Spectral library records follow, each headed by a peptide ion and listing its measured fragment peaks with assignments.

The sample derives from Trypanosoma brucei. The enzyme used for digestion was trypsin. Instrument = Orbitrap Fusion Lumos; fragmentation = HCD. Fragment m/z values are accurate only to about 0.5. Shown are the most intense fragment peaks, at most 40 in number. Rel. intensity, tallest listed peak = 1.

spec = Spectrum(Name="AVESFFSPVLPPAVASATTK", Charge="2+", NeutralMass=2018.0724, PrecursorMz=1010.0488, masses=[171.17, 235.09, 284.14, 300.25, 346.11, 361.23, 365.26, 369.23, 387.20, 417.17, 435.31, 436.26, 471.45, 506.28, 507.34, 516.31, 523.32, 575.37, 578.37, 594.38, 621.31, 677.45, 681.39, 695.46, 702.84, 768.49, 815.49, 924.60, 942.62, 943.61, 944.58, 992.50, 1055.61, 1056.67, 1251.83, 1252.83, 1253.82, 1338.87, 1339.82, 1486.91], heights=[0.14, 0.07, 0.07, 0.10, 0.10, 0.10, 0.12, 0.12, 0.09, 0.07, 0.09, 0.09, 0.08, 0.08, 0.08, 0.09, 0.08, 0.08, 0.11, 0.07, 0.08, 0.07, 0.07, 0.08, 0.07, 0.08, 0.07, 0.09, 1.00, 0.57, 0.11, 0.07, 0.17, 0.09, 0.43, 0.35, 0.10, 0.21, 0.17, 0.11], annotation=["b2", "", "", "b3", "", "", "", "b4-H2O", "b4", "", "", "", "", "a5", "y5", "b5-H2O", "", "", "y6", "", "", "y7", "b6", "", "", "b7", "", "y10-H2O", "y10", "y10 13C", "", "", "y11", "y11 13C", "y13", "y13 13C", "", "y14", "y14 13C", ""])
Conf.: near certain, 99%

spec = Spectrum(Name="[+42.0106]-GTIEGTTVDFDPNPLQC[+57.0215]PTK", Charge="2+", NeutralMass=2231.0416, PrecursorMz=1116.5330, masses=[242.17, 268.19, 286.22, 296.15, 314.23, 315.23, 345.26, 353.23, 443.24, 444.32, 500.25, 505.33, 527.43, 550.38, 583.30, 601.32, 633.37, 640.40, 666.33, 667.36, 684.38, 710.38, 783.54, 843.49, 844.47, 845.42, 1054.62, 1055.59, 1056.59, 1098.63, 1169.67, 1170.62, 1316.75, 1317.71, 1422.83, 1431.80, 1432.78, 1433.72, 1530.80, 1531.88], heights=[0.11, 0.18, 0.19, 0.28, 0.50, 0.14, 0.23, 0.14, 0.38, 0.11, 0.24, 0.36, 0.11, 0.10, 0.16, 0.10, 0.12, 0.10, 0.39, 0.18, 0.15, 0.11, 0.12, 0.39, 0.19, 0.11, 1.00, 0.47, 0.13, 0.10, 0.24, 0.16, 0.17, 0.12, 0.10, 0.38, 0.25, 0.10, 0.16, 0.13], annotation=["", "", "a3", "b3-H2O", "b3", "", "y3", "", "b4", "b4 13C", "b5", "y4", "", "", "b6-H2O", "b6", "y5", "", "", "", "b7-H2O", "", "b8-H2O", "y7", "y7 13C", "", "y9", "y9 13C", "", "", "y10", "y10 13C", "y11", "y11 13C", "", "y12", "y12 13C", "", "y13", "y13 13C"])
Conf.: near certain, 99%

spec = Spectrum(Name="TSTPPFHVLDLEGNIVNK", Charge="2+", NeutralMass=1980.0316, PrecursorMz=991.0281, masses=[226.16, 228.12, 244.15, 261.19, 262.17, 272.15, 279.05, 360.19, 404.23, 473.32, 610.49, 644.47, 645.35, 705.31, 711.40, 756.40, 768.45, 769.44, 773.45, 774.37, 784.14, 798.25, 802.33, 820.34, 830.49, 838.43, 846.77, 847.51, 848.37, 866.40, 886.45, 973.50, 982.93, 1048.57, 1114.69, 1219.70, 1333.84, 1431.88, 1508.81, 1509.82], heights=[0.18, 0.20, 0.15, 0.57, 0.16, 0.20, 0.16, 0.27, 0.15, 0.15, 0.31, 0.22, 0.17, 0.15, 0.16, 0.18, 0.18, 0.18, 0.15, 0.16, 0.16, 0.15, 0.15, 0.26, 0.16, 0.31, 1.00, 0.28, 0.26, 0.16, 0.16, 0.45, 0.17, 0.19, 0.19, 0.20, 0.17, 0.15, 0.24, 0.21], annotation=["", "", "y2-NH3", "y2", "", "b3-H2O", "", "y3", "", "y4", "", "y6", "", "", "", "y7-NH3", "b7", "", "y7", "", "", "y14++", "", "", "", "", "y15++", "", "", "", "y8", "", "", "", "y10", "", "y12-NH3", "", "b14", "b14 13C"])
Conf.: near certain, 99%

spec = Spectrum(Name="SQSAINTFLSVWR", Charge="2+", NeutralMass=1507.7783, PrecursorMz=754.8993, masses=[133.11, 159.00, 175.05, 181.10, 199.10, 216.12, 228.16, 268.14, 285.08, 286.14, 295.21, 303.14, 330.18, 339.17, 344.24, 356.17, 357.19, 361.25, 374.20, 459.07, 464.24, 547.26, 553.16, 660.45, 736.42, 737.42, 807.53, 808.53, 908.57, 909.56, 934.51, 1005.57, 1022.65, 1023.61, 1135.70, 1136.72, 1206.77, 1207.75, 1293.78, 1294.81], heights=[0.19, 0.14, 0.30, 0.20, 0.19, 0.72, 0.13, 0.13, 0.42, 0.17, 0.18, 0.22, 0.13, 0.22, 0.17, 0.48, 0.17, 0.22, 0.19, 0.14, 0.14, 0.37, 0.19, 0.26, 0.22, 0.19, 0.39, 0.13, 0.33, 0.13, 0.13, 0.18, 1.00, 0.59, 0.60, 0.32, 0.30, 0.15, 0.79, 0.55], annotation=["", "imm(W)", "y1", "", "b2-NH3", "b2", "", "", "", "", "", "b3", "", "", "y2-NH3", "b4-H2O", "", "y2", "b4", "", "", "y4", "", "y5", "", "", "y6", "y6 13C", "y7", "y7 13C", "a9", "y8-NH3", "y8", "y8 13C", "y9", "y9 13C", "y10", "y10 13C", "y11", "y11 13C"])
Conf.: near certain, 99%